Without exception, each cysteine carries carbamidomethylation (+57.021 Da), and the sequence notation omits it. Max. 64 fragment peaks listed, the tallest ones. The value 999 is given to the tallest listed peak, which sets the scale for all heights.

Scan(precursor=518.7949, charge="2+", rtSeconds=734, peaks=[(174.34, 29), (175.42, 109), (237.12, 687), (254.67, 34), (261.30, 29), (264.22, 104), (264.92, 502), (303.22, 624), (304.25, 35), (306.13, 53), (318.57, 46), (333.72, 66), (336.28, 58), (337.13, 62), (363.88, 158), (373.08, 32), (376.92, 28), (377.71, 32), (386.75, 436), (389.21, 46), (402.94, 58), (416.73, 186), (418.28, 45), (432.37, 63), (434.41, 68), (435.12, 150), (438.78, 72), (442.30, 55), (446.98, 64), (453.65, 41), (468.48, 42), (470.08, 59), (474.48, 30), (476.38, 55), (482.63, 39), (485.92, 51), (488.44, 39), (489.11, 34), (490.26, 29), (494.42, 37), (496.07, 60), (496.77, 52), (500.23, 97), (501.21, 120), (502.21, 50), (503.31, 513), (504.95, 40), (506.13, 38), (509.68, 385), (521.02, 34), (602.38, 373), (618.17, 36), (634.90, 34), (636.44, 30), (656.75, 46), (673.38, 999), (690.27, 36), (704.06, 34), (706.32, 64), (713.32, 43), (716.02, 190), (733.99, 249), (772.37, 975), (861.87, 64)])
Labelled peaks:
- y2, 303.22
- y3, 432.37
- y4, 503.31
- y5, 602.38
- y6, 673.38
- y7, 772.37
- y7^2, 386.75
- b2, 264.92
- b3, 363.88
- b4, 435.12
- a2, 237.12
- a3, 336.28
- precursor-H2O^2, 509.68
Candidates, best first:
- TYVAVAEKR (99%)
Calculated monoisotopic mass: 1035.5713 Da
Backbone bonds with an ion: 6 of 8
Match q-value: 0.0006
Source protein: Fructose-bisphosphate aldolase class II/tagatose 1,6-diphosphate aldolase GatY/KbaY (C8U37_11144, A0A2T5IJH8)
Location: 32-40
Measured neutral mass: 1035.575 Da
Stretches of unproven order: T1-Y2, K8-R9

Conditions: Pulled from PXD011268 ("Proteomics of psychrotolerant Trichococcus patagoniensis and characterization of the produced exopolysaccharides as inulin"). The sample derives from Trichococcus patagoniensis. Recorded for this sample: strain: DSM 18806T; material: cells; treatment: growth at 0 °C; extract: French press lysate, in-gel tryptic digest; fraction: gel slice c. The protease here was trypsin. Spectra were acquired by CID fragmentation; the instrument was LTQ Orbitrap. Expect fragment mass errors of up to 0.5 m/z.